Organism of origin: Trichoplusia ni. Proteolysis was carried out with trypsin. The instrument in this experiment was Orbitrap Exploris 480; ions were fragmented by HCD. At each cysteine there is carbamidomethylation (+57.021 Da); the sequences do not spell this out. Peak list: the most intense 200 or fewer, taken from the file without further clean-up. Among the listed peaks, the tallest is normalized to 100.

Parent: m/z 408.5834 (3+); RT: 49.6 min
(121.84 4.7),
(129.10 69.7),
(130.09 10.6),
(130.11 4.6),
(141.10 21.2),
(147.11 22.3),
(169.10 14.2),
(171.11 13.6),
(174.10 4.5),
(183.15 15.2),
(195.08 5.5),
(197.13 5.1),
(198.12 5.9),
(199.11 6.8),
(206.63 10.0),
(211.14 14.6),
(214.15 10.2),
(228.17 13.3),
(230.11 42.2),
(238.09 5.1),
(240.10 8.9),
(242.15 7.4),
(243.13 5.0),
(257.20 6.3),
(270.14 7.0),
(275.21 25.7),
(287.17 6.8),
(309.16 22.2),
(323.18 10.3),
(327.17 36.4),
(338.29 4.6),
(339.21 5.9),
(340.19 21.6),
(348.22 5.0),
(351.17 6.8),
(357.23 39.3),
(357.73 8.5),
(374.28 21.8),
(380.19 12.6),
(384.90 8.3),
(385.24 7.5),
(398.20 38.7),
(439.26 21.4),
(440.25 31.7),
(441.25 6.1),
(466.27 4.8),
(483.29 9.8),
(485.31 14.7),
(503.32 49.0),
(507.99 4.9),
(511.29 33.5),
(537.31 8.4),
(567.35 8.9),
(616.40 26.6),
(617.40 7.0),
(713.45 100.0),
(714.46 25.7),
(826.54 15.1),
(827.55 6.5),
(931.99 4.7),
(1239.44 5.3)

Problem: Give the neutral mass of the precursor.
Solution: 1222.728 Da, where the mass equals 3 times (m/z − 1.00728).

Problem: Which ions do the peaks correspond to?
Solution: 129.10 is y1-H2O+, 130.09 is y1-NH3+, 130.11 is y1-H2O+ iso1, 141.10 is a2+, 147.11 is y1+, 169.10 is b2+, 171.11 is int(PT-CO), 183.15 is int(IP-CO), 199.11 is int(PT), 211.14 is int(IP), 228.17 is int(VK), 230.11 is int(TQ), 242.15 is a3+, 243.13 is int(LE), 257.20 is y2-H2O+, 270.14 is b3+, 275.21 is y2+, 309.16 is int(PTQ-H2O), 327.17 is int(PTQ), 340.19 is int(PLE), 348.22 is y6-H2O++, 357.23 is y6++, 357.73 is y6++ iso1, 374.28 is y3+, 380.19 is b4-H2O+, 384.90 is y10+++, 385.24 is y10+++ iso1, 398.20 is b4+, 439.26 is int(PLEV), 440.25 is int(PTQI), 441.25 is int(PTQI) iso1, 483.29 is a5+, 485.31 is y4-H2O+, 503.32 is y4+, 511.29 is b5+, 537.31 is int(PTQIP), 567.35 is int(PLEVK), 616.40 is y5+, 617.40 is y5+ iso1, 713.45 is y6+, 714.46 is y6+ iso1, 826.54 is y7+, 827.55 is y7+ iso1

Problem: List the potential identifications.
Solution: APTQIPLEVKK
Certainty: 99%